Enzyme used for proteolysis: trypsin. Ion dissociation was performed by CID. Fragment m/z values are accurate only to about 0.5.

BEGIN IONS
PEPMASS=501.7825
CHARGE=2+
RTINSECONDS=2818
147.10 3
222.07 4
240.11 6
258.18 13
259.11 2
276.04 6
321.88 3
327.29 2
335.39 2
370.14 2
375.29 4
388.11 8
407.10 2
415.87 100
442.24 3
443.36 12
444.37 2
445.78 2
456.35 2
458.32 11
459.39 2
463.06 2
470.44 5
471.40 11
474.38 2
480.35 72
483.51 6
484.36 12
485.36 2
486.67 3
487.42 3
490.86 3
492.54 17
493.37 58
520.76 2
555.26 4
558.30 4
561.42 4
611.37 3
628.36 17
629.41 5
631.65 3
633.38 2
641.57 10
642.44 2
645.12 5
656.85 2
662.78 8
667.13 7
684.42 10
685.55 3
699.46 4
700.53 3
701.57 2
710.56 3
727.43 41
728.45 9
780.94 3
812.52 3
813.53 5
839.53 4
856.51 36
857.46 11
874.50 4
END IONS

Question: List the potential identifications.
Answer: [+43.0058]-ELRSVVEK (90%)

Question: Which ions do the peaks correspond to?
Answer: 147.10 = y1, 276.04 = y2, 375.29 = y3, 474.38 = y4, 561.42 = y5, 415.87 = y7++, 442.24 = b3, 628.36 = b5, 727.43 = b6, 856.51 = b7, 456.35 = y4-H2O, 812.52 = y7-H2O, 813.53 = y7-NH3, 611.37 = b5-NH3, 839.53 = b7-NH3, 258.18 = a2 or y2-H2O, 492.54 = parent-H2O++, 629.41 = b5 13C, 728.45 = b6 13C, 857.46 = b7 13C

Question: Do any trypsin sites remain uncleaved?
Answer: 1, C-terminal to R3.